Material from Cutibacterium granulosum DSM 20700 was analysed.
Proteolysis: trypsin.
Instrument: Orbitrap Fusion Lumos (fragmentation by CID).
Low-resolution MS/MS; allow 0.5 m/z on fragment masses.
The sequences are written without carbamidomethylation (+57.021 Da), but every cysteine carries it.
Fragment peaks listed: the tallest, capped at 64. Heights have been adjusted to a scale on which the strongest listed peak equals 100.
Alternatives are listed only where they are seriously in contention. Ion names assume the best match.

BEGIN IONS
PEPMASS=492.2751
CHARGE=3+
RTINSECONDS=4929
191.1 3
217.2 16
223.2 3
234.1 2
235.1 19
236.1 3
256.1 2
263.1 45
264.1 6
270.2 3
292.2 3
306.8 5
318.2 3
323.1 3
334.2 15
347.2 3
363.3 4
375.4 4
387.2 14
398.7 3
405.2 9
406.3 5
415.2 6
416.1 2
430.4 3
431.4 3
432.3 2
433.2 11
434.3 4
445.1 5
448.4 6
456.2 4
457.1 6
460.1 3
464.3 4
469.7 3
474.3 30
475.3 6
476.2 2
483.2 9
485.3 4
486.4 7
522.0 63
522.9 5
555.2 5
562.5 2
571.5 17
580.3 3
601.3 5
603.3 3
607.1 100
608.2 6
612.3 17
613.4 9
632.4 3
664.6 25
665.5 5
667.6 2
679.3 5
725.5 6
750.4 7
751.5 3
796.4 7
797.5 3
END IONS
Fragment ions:
234.1 → y2 +SK
347.2 → y3 +L
612.3 → y6 +GAH
725.5 → y7 +I
363.3 → y7 2+
796.4 → y8 +A
398.7 → y8 2+
448.4 → y9 2+ +V
522.0 → y10 2+ +F
571.5 → y11 2+ +V
607.1 → y12 2+ +A
664.6 → y13 2+ +D
263.1 → b2 +FD
334.2 → b3 +A
433.2 → b4 +V
580.3 → b5 +F
679.3 → b6 +V
750.4 → b7 +A
415.2 → b4-H2O
235.1 → a2
217.2 → y2-NH3 or b4 2+
405.2 → a4 or y12 3+
416.1 → b4-H2O isotope
434.3 → b4 isotope
613.4 → y6 isotope
751.5 → b7 isotope
797.5 → y8 isotope
Top hit: FDAVFVAIGAHLSK [0.99]
Molecular formula: C70H107N17O18; Theoretical neutral mass: 1473.7980 Da; Share of listed intensity explained: 69%; Measured neutral mass: 1473.803 Da